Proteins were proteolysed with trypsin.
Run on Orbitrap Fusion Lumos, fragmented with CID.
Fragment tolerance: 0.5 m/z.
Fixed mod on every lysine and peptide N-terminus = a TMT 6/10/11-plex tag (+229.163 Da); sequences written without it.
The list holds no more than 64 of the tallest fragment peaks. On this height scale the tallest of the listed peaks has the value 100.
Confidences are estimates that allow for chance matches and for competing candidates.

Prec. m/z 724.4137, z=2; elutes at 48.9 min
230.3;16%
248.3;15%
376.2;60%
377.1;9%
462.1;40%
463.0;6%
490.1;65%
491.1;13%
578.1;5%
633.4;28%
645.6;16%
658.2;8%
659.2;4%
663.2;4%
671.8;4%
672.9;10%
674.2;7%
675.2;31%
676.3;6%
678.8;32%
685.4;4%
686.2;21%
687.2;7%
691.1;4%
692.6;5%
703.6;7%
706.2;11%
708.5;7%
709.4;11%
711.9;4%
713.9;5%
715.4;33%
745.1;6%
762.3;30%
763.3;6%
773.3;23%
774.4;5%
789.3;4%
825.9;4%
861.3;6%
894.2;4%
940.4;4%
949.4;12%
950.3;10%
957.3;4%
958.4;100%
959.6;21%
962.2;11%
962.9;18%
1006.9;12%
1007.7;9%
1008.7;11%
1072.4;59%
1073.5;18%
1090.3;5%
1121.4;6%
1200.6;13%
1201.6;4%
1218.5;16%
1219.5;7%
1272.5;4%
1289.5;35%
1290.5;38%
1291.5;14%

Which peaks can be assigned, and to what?
y7 958.4, b2 490.1, y1 376.2, b8 1072.4, a2 462.1, precursor-H2O++ 715.4, y4 675.2, y5 762.3, b5 773.3, b4 686.2, y7 13C 959.6, b8 13C 1073.5, y1 13C 377.1, y4-NH3 or a4 658.2, b4 13C 687.2, y4 13C 676.3, y5 13C 763.3, y6 861.3, y8 1121.4, y3 578.1, b5 13C 774.4, b7 957.3

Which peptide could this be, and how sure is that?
{"PYPVSPSDK": "99%"}

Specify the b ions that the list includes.
b2, b4, b5, b7 and b8.

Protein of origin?
Isoleucine--tRNA ligase, cytoplasmic (IARS1, P41252), residues 1043 to 1051.

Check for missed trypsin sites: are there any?
It has none.

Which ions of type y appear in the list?
y1, y3, y4, y5, y6, y7 and y8.